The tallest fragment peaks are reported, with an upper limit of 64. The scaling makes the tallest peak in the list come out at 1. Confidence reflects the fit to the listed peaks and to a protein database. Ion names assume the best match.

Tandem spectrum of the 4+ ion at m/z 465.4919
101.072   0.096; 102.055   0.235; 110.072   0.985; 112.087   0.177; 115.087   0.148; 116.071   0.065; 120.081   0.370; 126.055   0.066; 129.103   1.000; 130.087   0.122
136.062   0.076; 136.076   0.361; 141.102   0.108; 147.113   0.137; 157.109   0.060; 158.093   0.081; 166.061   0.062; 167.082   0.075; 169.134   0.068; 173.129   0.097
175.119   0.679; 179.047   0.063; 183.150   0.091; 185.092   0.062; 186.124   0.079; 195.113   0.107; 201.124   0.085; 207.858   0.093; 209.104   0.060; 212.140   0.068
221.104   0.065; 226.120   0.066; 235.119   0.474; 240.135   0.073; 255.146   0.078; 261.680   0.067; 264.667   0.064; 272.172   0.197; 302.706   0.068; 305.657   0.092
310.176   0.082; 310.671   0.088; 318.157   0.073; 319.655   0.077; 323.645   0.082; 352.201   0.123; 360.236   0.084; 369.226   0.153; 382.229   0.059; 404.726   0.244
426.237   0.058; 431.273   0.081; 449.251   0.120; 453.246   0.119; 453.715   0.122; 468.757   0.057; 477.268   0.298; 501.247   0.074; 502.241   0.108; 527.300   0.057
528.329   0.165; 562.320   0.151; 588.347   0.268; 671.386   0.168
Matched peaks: E immonium at 102.055; H immonium at 110.072; R-NH3 immonium at 112.087; y(1)-H2O at 157.109; y(1)-NH3 at 158.093; y(1) at 175.119; b(4)-NH3++ at 235.119; y(7)-H3PO4++ at 404.726; y(8)-H3PO4++ at 453.246; y(7)++ at 453.715; b(9)-NH3++ at 468.757; b(9)++ at 477.268; y(8)++ at 502.241; y(5) at 588.347; y(6)-H3PO4 at 671.386
Putative peptide: VKEEASLVPHT(+79.97)PSTKR
Estimated probability: 0.90
Also possible: n/a
Formula: C77H132N23O28P; Calculated monoisotopic mass: 1857.9350 Da; Error: +1.9 ppm; Bonds covered: 4 of 15; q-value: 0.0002; Protein's organism: Neurospora crassa; Order taken from the database: V1-V8, H10-T11, P12-K15

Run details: Sample: Neurospora crassa. Sample conditions: strain: FGSC 2489; genotype: wild type; medium: Vogel's salts, pre-grown on 2% sucrose; treatment: D-galacturonic acid + L-rhamnose; dose: 1 mM each; time: 2 minute; extract: IMAC phosphopeptide enrichment. Digestion was done with trypsin. Measurements were performed with Q Exactive as the instrument.